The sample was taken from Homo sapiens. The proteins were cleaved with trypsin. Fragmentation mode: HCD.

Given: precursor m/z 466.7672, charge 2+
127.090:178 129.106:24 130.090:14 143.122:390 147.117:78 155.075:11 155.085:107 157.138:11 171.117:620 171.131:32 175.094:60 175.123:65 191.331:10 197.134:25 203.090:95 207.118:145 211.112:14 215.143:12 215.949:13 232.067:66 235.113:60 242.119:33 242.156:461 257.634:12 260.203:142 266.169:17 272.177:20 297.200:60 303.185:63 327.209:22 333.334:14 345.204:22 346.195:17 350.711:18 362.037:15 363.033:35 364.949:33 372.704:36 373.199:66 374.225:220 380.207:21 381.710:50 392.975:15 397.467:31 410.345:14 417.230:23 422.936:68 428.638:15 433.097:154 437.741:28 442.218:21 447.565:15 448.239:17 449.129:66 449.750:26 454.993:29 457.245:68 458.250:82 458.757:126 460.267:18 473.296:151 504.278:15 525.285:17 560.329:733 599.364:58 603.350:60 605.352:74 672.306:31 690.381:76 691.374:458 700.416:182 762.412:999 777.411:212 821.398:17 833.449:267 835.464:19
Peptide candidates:
1) VAAMSVAKR (0.90)
Molecular formula: C39H73N13O11S; Precursor error: -8.0 ppm; Matched intensity: 3%; Observed mass: 931.520 Da; Order not fixed by the main ion series: M4-R9
Peaks accounted for: 346.20 -> y6^2; 417.23 -> y8^2; 373.20 -> y7-17^2; 442.22 -> b5-18; 458.25 -> p-17^2